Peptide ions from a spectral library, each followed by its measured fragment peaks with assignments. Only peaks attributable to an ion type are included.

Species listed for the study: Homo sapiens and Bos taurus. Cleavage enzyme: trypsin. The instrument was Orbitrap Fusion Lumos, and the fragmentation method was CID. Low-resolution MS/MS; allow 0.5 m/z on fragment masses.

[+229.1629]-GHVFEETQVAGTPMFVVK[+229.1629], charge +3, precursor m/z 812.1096
- 376.3 ... 225 <y1>
- 475.4 ... 429 <y2>
- 574.4 ... 146 <y3>
- 579.3 ... 269 <b8(2+)>
- 628.8 ... 553 <b9(2+)>
- 664.3 ... 538 <b10(2+)>
- 692.9 ... 194 <b11(2+)>
- 721.4 ... 209 <y4>
- 734.4 ... 546 <b12-H2O(2+)>
- 743.4 ... 779 <b12(2+)>
- 930.9 ... 147 <b15(2+)>
- 949.6 ... 1000 <y6>
- 950.6 ... 539 <y6 13C>
- 980.4 ... 246 <b16(2+)>
- 1006.5 ... 207 <y16(2+)>
- 1030.5 ... 290 <b17(2+)>
- 1089.6 ... 141 <y8-H2O>
- 1107.6 ... 247 <y8>
- 1108.6 ... 132 <y8 13C>
- 1160.6 ... 152 <y9-H2O>
- 1178.6 ... 135 <y9>
Conf.: high, 99%